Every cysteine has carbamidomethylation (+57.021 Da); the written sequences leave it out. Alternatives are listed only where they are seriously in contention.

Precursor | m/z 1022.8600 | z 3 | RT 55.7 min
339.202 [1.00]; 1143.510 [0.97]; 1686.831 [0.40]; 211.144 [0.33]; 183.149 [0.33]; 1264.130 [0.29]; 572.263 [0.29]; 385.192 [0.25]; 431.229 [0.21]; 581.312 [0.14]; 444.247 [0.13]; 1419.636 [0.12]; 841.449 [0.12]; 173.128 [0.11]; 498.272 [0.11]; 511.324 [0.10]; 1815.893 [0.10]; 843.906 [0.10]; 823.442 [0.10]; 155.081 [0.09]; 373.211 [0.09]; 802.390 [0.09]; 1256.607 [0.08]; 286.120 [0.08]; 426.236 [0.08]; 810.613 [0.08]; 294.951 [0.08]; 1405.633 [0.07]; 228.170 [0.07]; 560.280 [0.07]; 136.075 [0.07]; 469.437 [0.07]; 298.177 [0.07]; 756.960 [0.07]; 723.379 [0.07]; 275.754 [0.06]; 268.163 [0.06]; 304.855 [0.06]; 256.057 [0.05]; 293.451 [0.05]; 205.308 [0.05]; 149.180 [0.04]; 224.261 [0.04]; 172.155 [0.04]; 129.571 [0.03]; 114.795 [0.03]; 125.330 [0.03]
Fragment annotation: y3 +PEK at 373.211 | y4 +A at 444.247 | y7 +DKD at 802.390 | y10 +PED at 1143.510 | y10^2 at 572.263 | y11 +I at 1256.607 | y12 +Y at 1419.636 | y15 +PGI at 1686.831 | y15^2 at 843.906 | y16 +E at 1815.893 | y23^2 at 1264.130 | b3 +SLP at 298.177 | y4-H2O at 426.236 | a2 at 173.128 | int. PG at 155.081 | int. LP-CO at 183.149 | int. LP at 211.144 | int. PGMV at 385.192 | int. PGIY at 431.229 | int. PGMVI at 498.272 | immonium Y at 136.075
Top hit: SLPLQ[Deamidated]PGMVITIEPGIYIPEDDKDAPEK
Confidence: about even, 60%
Competing matches: SLPLQPGMVITIEPGIYIPEDDKDAPEK picked at isotope +1, less likely, 30%
Either deamidation, or the instrument picked a heavier isotope.

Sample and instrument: The biological material was derived from Homo sapiens. Enzyme used for proteolysis: trypsin. Frag. method: HCD.